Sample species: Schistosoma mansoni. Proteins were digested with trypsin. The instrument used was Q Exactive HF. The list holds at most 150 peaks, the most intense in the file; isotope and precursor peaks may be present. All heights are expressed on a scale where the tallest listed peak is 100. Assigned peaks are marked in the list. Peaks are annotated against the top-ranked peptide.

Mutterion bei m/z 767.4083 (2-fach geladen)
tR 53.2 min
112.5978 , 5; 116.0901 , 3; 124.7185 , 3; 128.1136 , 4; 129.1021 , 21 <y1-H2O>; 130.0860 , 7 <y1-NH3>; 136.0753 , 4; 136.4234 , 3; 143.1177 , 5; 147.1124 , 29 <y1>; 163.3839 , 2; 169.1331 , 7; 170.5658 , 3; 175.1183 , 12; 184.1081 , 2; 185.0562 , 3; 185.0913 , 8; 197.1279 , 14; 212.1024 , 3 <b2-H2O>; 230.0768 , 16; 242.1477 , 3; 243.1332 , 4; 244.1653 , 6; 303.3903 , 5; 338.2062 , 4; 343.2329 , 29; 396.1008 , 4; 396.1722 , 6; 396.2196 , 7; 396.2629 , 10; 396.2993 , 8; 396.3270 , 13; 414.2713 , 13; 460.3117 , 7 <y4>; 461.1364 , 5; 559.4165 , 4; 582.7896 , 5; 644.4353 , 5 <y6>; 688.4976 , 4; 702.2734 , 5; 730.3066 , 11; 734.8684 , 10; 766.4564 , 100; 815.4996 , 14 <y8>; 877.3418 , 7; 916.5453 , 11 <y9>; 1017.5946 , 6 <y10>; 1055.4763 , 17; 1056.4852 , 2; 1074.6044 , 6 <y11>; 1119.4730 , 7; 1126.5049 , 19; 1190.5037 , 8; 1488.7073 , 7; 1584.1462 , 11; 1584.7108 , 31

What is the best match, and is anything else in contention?
QTTEGTTGNLASLLK (prob. 99%)

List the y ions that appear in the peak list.
y1, y4, y6, y8, y9, y10 and y11.

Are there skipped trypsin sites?
No.

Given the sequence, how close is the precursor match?
With a calculated m/z of 767.4096, the error comes to -1.7 ppm.

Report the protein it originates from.
Ubiquitin carboxyl-terminal hydrolase (A0A3Q0KLB4), residues 625 to 639.